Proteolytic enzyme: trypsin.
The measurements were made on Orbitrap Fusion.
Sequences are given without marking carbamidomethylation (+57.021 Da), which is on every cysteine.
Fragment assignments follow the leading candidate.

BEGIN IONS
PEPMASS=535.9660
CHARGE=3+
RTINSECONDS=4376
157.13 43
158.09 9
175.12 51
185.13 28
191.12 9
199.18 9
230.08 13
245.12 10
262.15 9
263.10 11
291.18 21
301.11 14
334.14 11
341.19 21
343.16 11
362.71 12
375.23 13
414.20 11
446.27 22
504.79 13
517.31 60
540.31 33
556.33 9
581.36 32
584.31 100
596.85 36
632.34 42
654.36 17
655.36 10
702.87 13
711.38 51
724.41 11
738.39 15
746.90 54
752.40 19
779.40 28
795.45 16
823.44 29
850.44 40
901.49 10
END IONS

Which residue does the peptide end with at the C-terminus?
Arginine, i.e. R.

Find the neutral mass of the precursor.
1604.876 Da, found by subtracting 1.00728 from the m/z and multiplying the difference by 3.

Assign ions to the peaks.
175.12 -> y1 | 581.36 -> y4 | 291.18 -> y4++ | 504.79 -> y8++ | 540.31 -> y9++ | 596.85 -> y10++ | 654.36 -> y11++ | 711.38 -> y12++ | 746.90 -> y13++ | 185.13 -> b2 | 414.20 -> b4 | 158.09 -> y1-NH3 | 702.87 -> y12-NH3++ | 738.39 -> y13-NH3++ | 157.13 -> a2 | 230.08 -> internal ND | 301.11 -> internal AND | 343.16 -> internal NDL

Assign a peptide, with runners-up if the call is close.
IANDLAALQDHIRR
How sure: almost certain, 99%

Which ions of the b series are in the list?
b2 and b4.

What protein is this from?
Threonine synthase (thrC, Q5LNY2, Ruegeria pomeroyi), residues 446 to 459.

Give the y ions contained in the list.
y1, y4, y8, y9, y10, y11, y12 and y13.

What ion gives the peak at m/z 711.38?
The ion y12++ gives the peak at m/z 711.38; it corresponds to the last 12 residues (NDLAALQDHIRR), charge 2+.